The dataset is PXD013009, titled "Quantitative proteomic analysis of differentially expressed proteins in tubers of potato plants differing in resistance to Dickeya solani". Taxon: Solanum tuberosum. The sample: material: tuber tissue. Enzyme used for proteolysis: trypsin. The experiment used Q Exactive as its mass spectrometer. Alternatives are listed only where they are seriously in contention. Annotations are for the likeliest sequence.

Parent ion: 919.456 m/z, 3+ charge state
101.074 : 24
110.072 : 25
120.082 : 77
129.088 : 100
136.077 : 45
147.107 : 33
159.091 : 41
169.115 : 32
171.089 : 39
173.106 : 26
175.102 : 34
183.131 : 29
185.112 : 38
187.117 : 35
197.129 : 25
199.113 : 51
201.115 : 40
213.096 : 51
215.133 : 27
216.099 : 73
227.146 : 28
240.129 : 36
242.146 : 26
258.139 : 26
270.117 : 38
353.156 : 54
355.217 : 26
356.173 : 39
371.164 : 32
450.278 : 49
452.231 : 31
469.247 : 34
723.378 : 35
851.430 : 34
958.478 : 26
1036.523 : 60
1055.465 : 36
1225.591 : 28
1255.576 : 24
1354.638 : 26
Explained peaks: 450.278: y3+ +KFR, 723.378: y6+ +SAD, 851.430: y7+ +Q, 1225.591: y10+ +STW, 1354.638: y11+ +E, 958.478: y16++, 1036.523: y18++ +GV, 216.099: b2+ +TN, 120.082: F immonium, 159.091: W immonium
Proposed peptide: TNPDGTVGVTISFLESTWQSADKFR [0.90]
Formula: C122H186N32O41
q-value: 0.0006
Neutral mass: 2755.346 Da